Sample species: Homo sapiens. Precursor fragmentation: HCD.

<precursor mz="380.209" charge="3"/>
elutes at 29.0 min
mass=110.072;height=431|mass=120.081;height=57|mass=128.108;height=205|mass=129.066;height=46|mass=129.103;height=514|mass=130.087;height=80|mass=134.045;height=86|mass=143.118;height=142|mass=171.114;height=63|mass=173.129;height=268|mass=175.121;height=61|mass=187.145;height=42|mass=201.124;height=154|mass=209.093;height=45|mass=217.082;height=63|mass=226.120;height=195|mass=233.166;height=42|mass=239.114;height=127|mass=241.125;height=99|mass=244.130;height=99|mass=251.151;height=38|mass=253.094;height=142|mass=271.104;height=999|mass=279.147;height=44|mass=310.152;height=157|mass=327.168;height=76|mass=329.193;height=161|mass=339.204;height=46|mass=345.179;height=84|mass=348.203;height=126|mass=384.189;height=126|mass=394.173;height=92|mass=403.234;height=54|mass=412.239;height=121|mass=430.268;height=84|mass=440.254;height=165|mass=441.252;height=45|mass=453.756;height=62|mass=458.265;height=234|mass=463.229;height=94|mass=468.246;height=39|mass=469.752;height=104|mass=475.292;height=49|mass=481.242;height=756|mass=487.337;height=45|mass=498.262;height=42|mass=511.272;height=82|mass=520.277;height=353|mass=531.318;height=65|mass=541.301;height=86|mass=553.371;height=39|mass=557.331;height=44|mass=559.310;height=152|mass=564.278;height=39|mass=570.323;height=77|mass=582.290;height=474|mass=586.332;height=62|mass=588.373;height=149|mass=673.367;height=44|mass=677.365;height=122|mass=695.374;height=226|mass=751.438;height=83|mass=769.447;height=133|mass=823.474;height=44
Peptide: VTDKLTPIHD - 0.99
Modifications: none; Theoretical neutral mass: 1137.6030 Da; Explained intensity: 61%; Cleavages seen: 9 of 9
Fragment matches: 271.104 = y(2), 481.242 = y(4), 582.290 = y(5), 110.072 = Imm-H, 520.277 = y(9)^2, 173.129 = a(2), 458.265 = int TDKL, 695.374 = y(6), 201.124 = b(2), 253.094 = y(2)-H2O, 384.189 = y(3), 348.203 = int PIH, 677.365 = y(6)-H2O, 412.239 = y(7)^2, 469.752 = y(8)^2, 244.130 = int DK, 241.125 = y(4)^2, 463.229 = y(4)-H2O, 134.045 = y(1), 345.179 = int TDK, 511.272 = y(9)-H2O^2, 327.168 = int TDK-H2O, 217.082 = int TD, 403.234 = y(7)-H2O^2, 557.331 = b(5), 823.474 = y(7), 564.278 = y(5)-H2O, 251.151 = int IH